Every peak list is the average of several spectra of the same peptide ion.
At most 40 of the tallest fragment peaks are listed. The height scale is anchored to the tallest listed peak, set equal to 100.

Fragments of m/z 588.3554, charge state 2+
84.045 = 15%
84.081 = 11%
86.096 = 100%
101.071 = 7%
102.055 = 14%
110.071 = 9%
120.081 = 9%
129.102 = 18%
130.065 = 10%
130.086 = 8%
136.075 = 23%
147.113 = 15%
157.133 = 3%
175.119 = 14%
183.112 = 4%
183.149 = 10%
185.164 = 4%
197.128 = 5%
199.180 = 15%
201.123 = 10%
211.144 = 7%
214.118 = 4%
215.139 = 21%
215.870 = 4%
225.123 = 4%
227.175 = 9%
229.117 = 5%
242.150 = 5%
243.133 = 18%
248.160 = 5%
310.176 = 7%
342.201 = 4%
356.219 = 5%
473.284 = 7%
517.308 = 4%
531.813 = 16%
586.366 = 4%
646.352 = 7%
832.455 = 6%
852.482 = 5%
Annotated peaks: y1 at 147.113, y2 at 248.160, y7 at 852.482, y9^2 at 531.813, b2 at 211.144, y1-H2O at 129.102, y1-NH3 at 130.086, a2 at 183.149, immonium K-NH3 at 84.081, immonium L/I at 86.096, immonium F at 120.081
Possible sequences:
#1 LPIK(+27.99)TTFVTK, 40%
#2 LPIKT(+27.99)TFVTK, 30%
#3 LPIKTT(+27.99)FVTK, 25%
From protein: Large ribosomal subunit protein uL16 (rplP, P0ADY7) | Protein positions: 124-133

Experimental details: The analysed material came from Escherichia coli. Fragmentation by HCD.